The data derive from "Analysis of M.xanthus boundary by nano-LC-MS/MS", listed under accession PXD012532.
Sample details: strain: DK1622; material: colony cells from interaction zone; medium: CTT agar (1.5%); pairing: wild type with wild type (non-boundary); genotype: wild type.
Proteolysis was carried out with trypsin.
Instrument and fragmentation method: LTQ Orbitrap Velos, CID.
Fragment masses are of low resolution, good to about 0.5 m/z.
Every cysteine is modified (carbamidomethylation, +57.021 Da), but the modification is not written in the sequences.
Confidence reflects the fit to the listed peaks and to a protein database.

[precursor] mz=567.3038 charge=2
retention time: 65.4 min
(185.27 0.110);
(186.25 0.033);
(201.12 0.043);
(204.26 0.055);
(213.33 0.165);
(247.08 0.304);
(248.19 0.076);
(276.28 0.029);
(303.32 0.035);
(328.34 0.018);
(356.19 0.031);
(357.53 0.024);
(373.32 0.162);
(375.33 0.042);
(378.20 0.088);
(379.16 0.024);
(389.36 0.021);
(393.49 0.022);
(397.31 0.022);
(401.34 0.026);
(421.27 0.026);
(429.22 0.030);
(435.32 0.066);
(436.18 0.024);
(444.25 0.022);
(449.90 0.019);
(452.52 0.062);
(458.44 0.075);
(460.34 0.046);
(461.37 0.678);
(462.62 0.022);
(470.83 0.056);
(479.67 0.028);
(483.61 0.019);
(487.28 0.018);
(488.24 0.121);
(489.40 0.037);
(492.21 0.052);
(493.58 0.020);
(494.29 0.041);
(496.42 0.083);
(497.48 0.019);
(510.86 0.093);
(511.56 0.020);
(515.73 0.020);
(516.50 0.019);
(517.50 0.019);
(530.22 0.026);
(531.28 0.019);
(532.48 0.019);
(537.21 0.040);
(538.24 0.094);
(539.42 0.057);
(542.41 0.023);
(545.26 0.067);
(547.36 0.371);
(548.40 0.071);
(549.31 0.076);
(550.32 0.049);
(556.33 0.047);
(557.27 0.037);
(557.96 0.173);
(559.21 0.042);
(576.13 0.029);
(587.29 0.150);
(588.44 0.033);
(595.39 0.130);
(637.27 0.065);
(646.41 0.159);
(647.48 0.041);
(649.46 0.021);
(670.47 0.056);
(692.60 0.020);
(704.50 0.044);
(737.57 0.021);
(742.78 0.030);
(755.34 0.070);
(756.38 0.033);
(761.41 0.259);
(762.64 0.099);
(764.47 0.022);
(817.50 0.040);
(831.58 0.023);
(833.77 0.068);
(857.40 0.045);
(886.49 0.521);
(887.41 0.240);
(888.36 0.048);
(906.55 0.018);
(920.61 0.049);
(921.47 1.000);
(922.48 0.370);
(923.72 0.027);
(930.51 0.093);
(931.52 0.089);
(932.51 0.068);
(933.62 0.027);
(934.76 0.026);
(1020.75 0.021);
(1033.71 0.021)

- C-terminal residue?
  Lysine, written K.

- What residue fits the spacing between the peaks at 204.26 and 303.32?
  The spacing of 99.06 matches valine (V), whose residue mass is 99.07.

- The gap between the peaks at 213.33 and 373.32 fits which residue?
  Between the peaks lies a gap of 159.99, matching cysteine (C) with carbamidomethylation, for which the residue mass is 160.03.

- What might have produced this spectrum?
  1. IVCDVPFVGK, 0.99

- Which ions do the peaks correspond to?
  {"921.47": "y8", "461.37": "y8++", "547.36": "y5", "922.48": "y8 isotope", "761.41": "y7", "213.33": "b2", "373.32": "b3", "646.41": "y6", "587.29": "b5", "488.24": "b4", "185.27": "a2", "510.86": "y9++", "930.51": "b8", "548.40": "y5 isotope", "204.26": "y2", "460.34": "a4", "647.48": "y6 isotope", "489.40": "b4 isotope", "303.32": "y3", "588.44": "b5 isotope"}

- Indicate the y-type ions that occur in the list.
  y2, y3, y5, y6, y7, y8 and y9.

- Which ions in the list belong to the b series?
  b2, b3, b4, b5 and b8.

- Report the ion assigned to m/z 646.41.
  The m/z 646.41 peak is y6, meaning the last 6 residues (VPFVGK), charge 1+.

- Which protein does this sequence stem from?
  L-lysine 2,3-aminomutase (MXAN_4699, Q1D3A8), residues 385 to 394.